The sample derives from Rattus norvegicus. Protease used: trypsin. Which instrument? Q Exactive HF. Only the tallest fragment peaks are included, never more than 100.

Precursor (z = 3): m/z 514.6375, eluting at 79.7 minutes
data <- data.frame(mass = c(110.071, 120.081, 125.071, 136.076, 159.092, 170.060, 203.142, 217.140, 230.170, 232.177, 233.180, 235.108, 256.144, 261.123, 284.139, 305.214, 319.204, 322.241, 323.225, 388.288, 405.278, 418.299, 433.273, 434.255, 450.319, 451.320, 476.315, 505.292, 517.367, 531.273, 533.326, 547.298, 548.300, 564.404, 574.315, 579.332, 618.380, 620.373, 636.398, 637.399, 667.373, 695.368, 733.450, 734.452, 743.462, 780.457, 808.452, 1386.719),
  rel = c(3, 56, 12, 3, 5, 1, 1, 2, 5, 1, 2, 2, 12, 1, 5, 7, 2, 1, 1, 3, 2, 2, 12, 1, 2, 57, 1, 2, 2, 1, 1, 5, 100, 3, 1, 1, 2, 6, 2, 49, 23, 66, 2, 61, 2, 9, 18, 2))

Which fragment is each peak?
451.320 (y1 +K[TMTpro]); 637.399 (y2 +W); 319.204 (y2 2+); 734.452 (y3 +P); 433.273 (b1 +[TMTpro]-Q); 548.300 (b2 +D); 695.368 (b3 +F); 808.452 (b4 +L); 620.373 (y2-NH3); 531.273 (b2-NH3); 405.278 (a1); 667.373 (a3); 780.457 (a4); 256.144 (int(PW-CO)); 284.139 (int(PW)); 120.081 (imm. F); 159.092 (imm. W); 305.214 (whole tag)

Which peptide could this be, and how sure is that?
[TMTpro]-QDFLPWK[TMTpro] - 99%